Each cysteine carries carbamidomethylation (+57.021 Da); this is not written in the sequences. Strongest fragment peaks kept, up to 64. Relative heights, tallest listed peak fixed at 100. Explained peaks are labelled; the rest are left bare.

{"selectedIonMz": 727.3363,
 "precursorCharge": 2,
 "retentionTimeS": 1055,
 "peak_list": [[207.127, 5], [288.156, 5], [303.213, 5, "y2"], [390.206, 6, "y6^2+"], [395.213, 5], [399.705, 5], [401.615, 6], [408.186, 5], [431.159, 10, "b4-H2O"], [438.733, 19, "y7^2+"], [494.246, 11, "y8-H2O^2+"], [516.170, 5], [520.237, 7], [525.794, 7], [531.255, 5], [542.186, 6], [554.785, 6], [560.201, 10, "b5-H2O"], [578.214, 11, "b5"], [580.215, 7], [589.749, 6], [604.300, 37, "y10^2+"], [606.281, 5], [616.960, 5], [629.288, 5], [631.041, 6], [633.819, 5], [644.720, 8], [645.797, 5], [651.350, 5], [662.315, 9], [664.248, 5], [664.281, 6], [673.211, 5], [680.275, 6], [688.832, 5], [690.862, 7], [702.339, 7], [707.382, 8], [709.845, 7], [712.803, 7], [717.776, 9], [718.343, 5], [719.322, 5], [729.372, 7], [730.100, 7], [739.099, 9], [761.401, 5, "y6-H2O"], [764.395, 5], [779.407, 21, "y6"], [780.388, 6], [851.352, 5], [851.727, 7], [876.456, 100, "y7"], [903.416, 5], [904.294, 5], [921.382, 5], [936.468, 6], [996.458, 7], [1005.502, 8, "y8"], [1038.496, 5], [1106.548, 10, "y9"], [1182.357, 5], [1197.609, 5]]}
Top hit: MDTTEPPYSEKR
Confidence: 99%
Monoisotopic mass: 1452.6555 Da | Precursor error: +1.8 ppm | Share of listed intensity explained: 46% | Neutral mass: 1452.658 Da | Stretches of unproven order: M1-D2, P7-E10, K11-R12

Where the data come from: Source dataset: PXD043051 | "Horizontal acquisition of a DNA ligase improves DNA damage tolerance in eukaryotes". This sample is of Adineta vaga origin. Sample details: material: whole animal soluble protein extract. The proteins had been digested by trypsin. Instrument for these spectra: timsTOF Pro.